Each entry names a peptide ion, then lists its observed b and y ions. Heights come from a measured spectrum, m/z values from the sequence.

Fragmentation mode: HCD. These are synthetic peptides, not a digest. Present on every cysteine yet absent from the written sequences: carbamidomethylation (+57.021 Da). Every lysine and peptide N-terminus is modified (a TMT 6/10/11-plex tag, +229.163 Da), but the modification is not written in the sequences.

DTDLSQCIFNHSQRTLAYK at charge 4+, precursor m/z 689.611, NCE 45
<pre>
  345.197   12 = b1
  376.276   37 = y1
  446.245   7 = b2
  539.339   11 = y2
  554.837   2 = y7^2+
  561.272   100 = b3
  598.353   7 = y8^2+
  610.376   11 = y3
  666.883   4 = y9^2+
  674.356   28 = b4
  723.460   4 = y4
  723.904   4 = y10^2+
  732.391   1 = y16^3+
  761.388   18 = b5
  797.439   6 = y11^2+
  824.508   5 = y5
  853.981   2 = y12^2+
  889.446   10 = b6
  1049.477   4 = b7
</pre>

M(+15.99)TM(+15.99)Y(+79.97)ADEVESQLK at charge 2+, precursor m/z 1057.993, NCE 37
<pre>
  376.276   100 = y1
  377.206   23 = b1
  478.253   7 = b2
  489.360   43 = y2
  617.418   20 = y3
  625.289   3 = b3
  704.450   45 = y4
  833.493   24 = y5
  932.561   15 = y6
  1061.604   23 = y7
  1176.631   8 = y8
  1183.425   3 = b7
  1247.668   8 = y9
  1490.698   4 = y10
  1637.733   2 = y11
</pre>

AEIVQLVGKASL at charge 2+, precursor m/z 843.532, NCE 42
<pre>
  301.207   28 = b1
  430.250   100 = b2
  543.334   54 = b3
  642.402   37 = b4
  647.429   7 = y4
  698.950   12 = b9^2+
  704.450   28 = y5
  734.469   4 = b10^2+
  770.461   46 = b5
  777.985   2 = b11^2+
  803.519   15 = y6
  883.545   22 = b6
  916.603   9 = y7
  982.613   10 = b7
  1039.635   4 = b8
  1044.661   7 = y8
  1143.730   5 = y9
  1256.814   2 = y10
</pre>

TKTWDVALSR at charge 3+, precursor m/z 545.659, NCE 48
<pre>
  175.119   40 = y1
  262.151   8 = y2
  331.218   7 = b1
  344.742   4 = b2^2+
  375.235   5 = y3
  395.265   7 = b3^2+
  446.272   8 = y4
  488.305   4 = b4^2+
  545.341   48 = y5
  545.818   100 = b5^2+
  595.353   12 = b6^2+
  630.871   5 = b7^2+
  652.880   1 = y9^2+
  660.367   8 = y6
  730.929   1 = b9^2+
  846.447   4 = y7
  947.495   3 = y8
  1090.630   2 = b5
</pre>

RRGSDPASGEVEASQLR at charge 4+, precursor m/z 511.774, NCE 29
<pre>
  175.119   6 = y1
  252.150   2 = y4^2+
  267.822   2 = b5^3+
  287.669   1 = y5^2+
  288.203   7 = y2
  352.863   1 = b8^3+
  371.870   2 = b9^3+
  401.230   39 = b5^2+
  401.725   15 = y7^2+
  414.884   17 = b10^3+
  416.262   7 = y3
  447.907   3 = b11^3+
  485.275   4 = b7^2+
  490.921   4 = b12^3+
  503.294   28 = y4
  528.791   2 = b8^2+
  557.302   18 = b9^2+
  574.331   46 = y5
  621.823   100 = b10^2+
  622.318   63 = y12^2+
  671.357   25 = b11^2+
  703.373   38 = y6
  735.879   18 = b12^2+
  771.397   2 = b13^2+
  801.453   12 = b5
  802.442   10 = y7
</pre>

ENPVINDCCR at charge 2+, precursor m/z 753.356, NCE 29
<pre>
  175.119   22 = y1
  359.213   40 = b1
  473.256   70 = b2
  495.180   100 = y3
  610.207   6 = y4
  669.377   27 = b4
  724.250   10 = y5
  782.461   27 = b5
  837.334   19 = y6
  1011.531   96 = b7
  1033.455   70 = y8
  1147.498   46 = y9
  1171.562   8 = b8
</pre>

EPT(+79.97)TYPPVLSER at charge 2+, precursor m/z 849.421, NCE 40
<pre>
  175.119   33 = y1
  304.162   4 = y2
  359.213   100 = b1
  391.194   7 = y3
  399.229   7 = y7^2+
  456.266   6 = b2
  504.278   5 = y4
  603.346   4 = y5
  700.399   9 = y6
  797.452   49 = y7
  901.391   2 = b5
  960.515   8 = y8
  1061.563   16 = y9
</pre>